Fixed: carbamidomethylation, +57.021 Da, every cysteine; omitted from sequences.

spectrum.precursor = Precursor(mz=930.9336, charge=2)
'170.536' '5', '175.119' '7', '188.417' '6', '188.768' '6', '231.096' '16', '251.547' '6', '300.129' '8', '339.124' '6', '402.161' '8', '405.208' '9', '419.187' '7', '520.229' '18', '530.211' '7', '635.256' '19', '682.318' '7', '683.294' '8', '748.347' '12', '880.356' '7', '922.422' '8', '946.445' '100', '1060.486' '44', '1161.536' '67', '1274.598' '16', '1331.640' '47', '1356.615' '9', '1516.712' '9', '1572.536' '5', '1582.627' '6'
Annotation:
y1 +R: 175.119
y3 +TE: 405.208
y4 +D: 520.229
y5 +D: 635.256
y6 +L: 748.347
y8 +PT: 946.445
y9 +N: 1060.486
y10 +T: 1161.536
y11 +L: 1274.598
y12 +G: 1331.640
y14 +GQ: 1516.712
b2 +TE: 231.096
b4 +NG: 402.161
b5 +Q: 530.211
b7-H2O: 682.318
b7-NH3: 683.294
precursor-NH3 2+: 922.422
int(NGQ): 300.129
Top hit: TENGQGLTNPTLDDTER (0.99)
Modified residues: none; Theoretical neutral mass: 1859.8497 Da; Precursor error: +1.6 ppm; Share of listed intensity explained: 87%; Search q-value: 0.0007; Protein: Lactase/phlorizin hydrolase (Lct, F8VPT3); Termini: one end was not made by the enzyme

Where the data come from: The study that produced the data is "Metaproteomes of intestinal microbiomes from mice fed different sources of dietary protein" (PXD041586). Conditions of this sample: strain: C57BL/6J; material: feces; treatment: 20% casein protein diet. Cleaved with trypsin. The fragmentation method was HCD, and the measurements were made on Q Exactive HF.